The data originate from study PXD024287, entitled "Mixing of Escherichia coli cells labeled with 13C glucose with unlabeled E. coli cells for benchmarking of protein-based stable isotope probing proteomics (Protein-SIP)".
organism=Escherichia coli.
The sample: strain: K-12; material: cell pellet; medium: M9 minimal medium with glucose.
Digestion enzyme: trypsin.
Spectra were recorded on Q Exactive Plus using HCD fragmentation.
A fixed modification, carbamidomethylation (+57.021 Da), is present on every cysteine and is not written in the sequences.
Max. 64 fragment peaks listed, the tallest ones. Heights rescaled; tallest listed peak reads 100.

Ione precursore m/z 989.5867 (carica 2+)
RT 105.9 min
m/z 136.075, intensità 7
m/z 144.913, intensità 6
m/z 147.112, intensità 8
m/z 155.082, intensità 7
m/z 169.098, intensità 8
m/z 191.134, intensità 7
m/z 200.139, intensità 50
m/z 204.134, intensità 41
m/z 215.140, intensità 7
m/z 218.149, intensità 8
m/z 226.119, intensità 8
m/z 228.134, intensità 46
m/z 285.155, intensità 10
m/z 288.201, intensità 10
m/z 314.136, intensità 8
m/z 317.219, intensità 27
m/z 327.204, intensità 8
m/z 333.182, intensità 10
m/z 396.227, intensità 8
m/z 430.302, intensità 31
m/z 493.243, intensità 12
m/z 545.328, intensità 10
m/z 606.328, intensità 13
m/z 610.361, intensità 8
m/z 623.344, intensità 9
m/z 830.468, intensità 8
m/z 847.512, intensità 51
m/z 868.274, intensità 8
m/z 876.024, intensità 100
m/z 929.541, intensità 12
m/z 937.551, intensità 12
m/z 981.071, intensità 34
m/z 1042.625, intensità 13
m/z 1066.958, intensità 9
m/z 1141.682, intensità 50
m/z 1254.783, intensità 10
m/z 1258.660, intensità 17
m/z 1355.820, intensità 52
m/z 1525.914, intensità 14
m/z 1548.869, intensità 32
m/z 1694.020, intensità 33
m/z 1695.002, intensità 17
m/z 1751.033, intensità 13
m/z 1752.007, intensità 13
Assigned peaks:
- 147.112: y1
- 204.134: y2
- 317.219: y3
- 430.302: y4
- 545.328: y5
- 830.468: y7
- 929.541: y8
- 1042.625: y9
- 1141.682: y10
- 1254.783: y11
- 1355.820: y12
- 1525.914: y14
- 1694.020: y16
- 847.512: y16++
- 1751.033: y17
- 876.024: y17++
- 228.134: b2
- 285.155: b3
- 623.344: b7
- 1548.869: b15
- 493.243: b6-NH3
- 606.328: b7-NH3
- 200.139: a2
- 981.071: parent-NH3++
- 155.082: internal-GP
- 169.098: internal-PA
- 215.140: internal-LT
- 226.119: internal-GPA
Likeliest peptide: NIGPAGLTIVIVREDLLGK [99%]
Modified residues: none
Formula: C89H156N24O26
Mass error: -1.7 ppm
Intensity explained: 82%
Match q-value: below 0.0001
Protein: Phosphoserine aminotransferase (serC, Q8XEA7)
Neutral mass: 1977.159 Da
Order taken from the database: N1-I2, P4-A5, G6-L7, R13-E14